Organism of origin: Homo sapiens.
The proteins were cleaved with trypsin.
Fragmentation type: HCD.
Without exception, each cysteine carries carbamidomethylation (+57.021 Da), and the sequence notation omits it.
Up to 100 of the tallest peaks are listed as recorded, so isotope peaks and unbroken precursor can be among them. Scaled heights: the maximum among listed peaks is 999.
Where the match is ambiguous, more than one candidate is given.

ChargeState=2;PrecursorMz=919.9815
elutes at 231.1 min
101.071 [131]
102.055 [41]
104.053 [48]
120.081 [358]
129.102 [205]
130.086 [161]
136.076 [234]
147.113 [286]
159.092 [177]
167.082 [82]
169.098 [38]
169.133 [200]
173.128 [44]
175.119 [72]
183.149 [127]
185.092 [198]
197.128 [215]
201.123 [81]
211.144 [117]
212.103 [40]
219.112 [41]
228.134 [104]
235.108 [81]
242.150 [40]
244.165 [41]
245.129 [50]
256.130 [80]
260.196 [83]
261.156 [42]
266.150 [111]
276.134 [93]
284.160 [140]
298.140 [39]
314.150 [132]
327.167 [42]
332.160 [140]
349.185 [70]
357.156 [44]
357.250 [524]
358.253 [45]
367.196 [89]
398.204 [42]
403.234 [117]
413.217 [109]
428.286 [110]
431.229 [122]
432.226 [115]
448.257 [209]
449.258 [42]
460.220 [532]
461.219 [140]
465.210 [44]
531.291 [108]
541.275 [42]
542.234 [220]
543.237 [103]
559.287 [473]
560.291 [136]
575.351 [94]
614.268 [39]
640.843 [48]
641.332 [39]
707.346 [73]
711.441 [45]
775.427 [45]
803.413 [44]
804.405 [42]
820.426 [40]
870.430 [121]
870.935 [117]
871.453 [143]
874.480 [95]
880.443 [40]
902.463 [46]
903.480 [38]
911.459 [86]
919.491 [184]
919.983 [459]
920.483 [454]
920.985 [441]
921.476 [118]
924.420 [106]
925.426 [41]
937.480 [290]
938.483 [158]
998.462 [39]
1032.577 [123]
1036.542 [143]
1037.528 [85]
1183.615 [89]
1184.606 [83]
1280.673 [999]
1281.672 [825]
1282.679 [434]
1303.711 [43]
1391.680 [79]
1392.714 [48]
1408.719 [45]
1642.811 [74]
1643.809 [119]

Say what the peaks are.
y12 at 1280.67 | y12 isotope at 1281.67 | PSFQ internal at 460.22 | y3 at 357.25 | b5 at 559.29 | parent^2 at 919.98 | parent^2 isotope at 920.48 | parent^2 2nd isotope at 920.99 | y12 2nd isotope at 1282.68 | Imm-F at 120.08 | y9 at 937.48 | y1 at 147.11 | b2 at 197.13 | y1-18 at 129.10 | a2 at 169.13 | PS internal at 185.09 | y1-17 at 130.09 | y9 isotope at 938.48 | y10 at 1036.54 | PSFQ internal isotope at 461.22 | b3 at 284.16 | PSF internal at 332.16 | b5 isotope at 560.29 | PSF-18 internal at 314.15 | Imm-Q at 101.07 | PL-28 internal at 183.15 | b4 at 431.23 | y16^2 at 870.43 | y15 isotope at 1643.81 | a4 at 403.23 | PL internal at 211.14 | y16^2 isotope at 870.94 | y8-17^2 at 432.23 | b3-18 at 266.15 | y4 at 428.29 | b4-18 at 413.22 | a5 at 531.29 | a8 at 874.48 | y5 at 575.35 | FQ internal at 276.13 | y11 at 1183.62 | parent-17^2 at 911.46 | y2 at 260.20 | PS-18 internal at 167.08 | SF internal at 235.11 | y13-17 at 1391.68 | y15 at 1642.81 | PF internal at 245.13 | Imm-M at 104.05 | y12^2 at 640.84 | b8 at 902.46 | y13 at 1408.72 | y7-18 at 775.43 | y3 isotope at 358.25 | b7 at 803.41 | b5-18 at 541.28 | FA internal at 219.11 | y8 at 880.44 | AP internal at 169.10

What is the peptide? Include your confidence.
VPSFQPFVGSSMFAPLK - 99%

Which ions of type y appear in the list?
y1, y2, y3, y4, y5, y8, y9, y10, y11, y12, y13, y15 and y16.

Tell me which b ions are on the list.
b2, b3, b4, b5, b7 and b8.

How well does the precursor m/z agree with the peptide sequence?
The calculated m/z comes out at 919.9791, for an error of +2.6 ppm.